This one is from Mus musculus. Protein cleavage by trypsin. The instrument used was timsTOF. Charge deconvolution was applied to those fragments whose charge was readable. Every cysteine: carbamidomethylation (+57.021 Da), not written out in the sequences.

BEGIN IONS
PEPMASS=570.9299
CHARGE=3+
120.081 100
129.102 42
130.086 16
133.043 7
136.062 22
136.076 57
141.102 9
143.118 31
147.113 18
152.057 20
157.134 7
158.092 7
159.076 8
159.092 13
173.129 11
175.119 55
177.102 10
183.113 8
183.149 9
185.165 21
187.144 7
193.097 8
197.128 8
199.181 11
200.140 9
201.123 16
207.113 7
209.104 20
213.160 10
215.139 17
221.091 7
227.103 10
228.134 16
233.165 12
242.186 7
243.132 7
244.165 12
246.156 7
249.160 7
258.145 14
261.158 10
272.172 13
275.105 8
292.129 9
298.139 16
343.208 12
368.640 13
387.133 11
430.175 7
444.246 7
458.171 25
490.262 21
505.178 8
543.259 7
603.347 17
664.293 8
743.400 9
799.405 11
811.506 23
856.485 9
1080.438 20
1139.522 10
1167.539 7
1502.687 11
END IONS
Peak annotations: 175.12 is y(1) +R, 490.26 is y(4) +SLD, 603.35 is y(5) +L, 1502.69 is y(13), 209.10 is b(2) +AH, 368.64 is b(6)++, 158.09 is y(1)-NH3, 120.08 is imm(F)
Likeliest peptide: AHFNLDESGVLSLDR with a calcium ion in place of two protons (+37.947 Da); the site is not settled - 40% / anything else - 60%